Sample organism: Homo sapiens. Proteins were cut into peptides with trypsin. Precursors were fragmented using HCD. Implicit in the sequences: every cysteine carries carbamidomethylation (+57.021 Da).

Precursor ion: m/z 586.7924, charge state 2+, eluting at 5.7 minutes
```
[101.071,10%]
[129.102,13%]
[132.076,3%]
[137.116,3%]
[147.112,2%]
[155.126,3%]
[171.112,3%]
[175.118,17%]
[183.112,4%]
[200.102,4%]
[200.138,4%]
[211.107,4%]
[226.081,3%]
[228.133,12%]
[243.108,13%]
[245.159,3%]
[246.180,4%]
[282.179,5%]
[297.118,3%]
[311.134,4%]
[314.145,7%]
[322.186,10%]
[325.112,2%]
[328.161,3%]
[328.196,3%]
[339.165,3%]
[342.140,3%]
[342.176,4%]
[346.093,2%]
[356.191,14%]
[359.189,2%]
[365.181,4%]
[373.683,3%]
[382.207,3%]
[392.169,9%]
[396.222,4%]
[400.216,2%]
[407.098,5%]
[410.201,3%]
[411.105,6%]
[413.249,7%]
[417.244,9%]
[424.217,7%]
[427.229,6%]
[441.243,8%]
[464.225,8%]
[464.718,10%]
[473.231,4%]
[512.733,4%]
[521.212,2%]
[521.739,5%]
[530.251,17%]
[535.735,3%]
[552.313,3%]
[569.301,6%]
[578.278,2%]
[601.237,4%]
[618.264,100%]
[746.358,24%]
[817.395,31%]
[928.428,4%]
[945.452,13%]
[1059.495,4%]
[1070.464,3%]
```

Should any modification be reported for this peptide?
No modifications to list.

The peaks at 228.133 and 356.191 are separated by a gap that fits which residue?
The match is glutamine (Q): gap 128.058, residue mass 128.059.

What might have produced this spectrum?
* INQAKPECGR (prob. 99%)

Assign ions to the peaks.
[(618.264, "y5"), (817.395, "y7"), (746.358, "y6"), (530.251, "y9²⁺"), (175.118, "y1"), (356.191, "b3"), (243.108, "internal NQ"), (945.452, "y8"), (228.133, "b2"), (101.071, "immonium Q"), (464.718, "y8-NH3²⁺"), (392.169, "y3"), (464.225, "y8-H2O²⁺"), (314.145, "internal NQA"), (427.229, "b4"), (521.739, "y9-NH3²⁺"), (200.138, "a2"), (928.428, "y8-NH3"), (601.237, "y5-NH3"), (200.102, "internal QA"), (473.231, "y8²⁺"), (211.107, "b2-NH3"), (1059.495, "y9"), (410.201, "b4-NH3"), (382.207, "b7-H2O²⁺"), (339.165, "b3-NH3"), (373.683, "y6²⁺"), (328.196, "a3"), (521.212, "y4"), (578.278, "p-NH3²⁺")]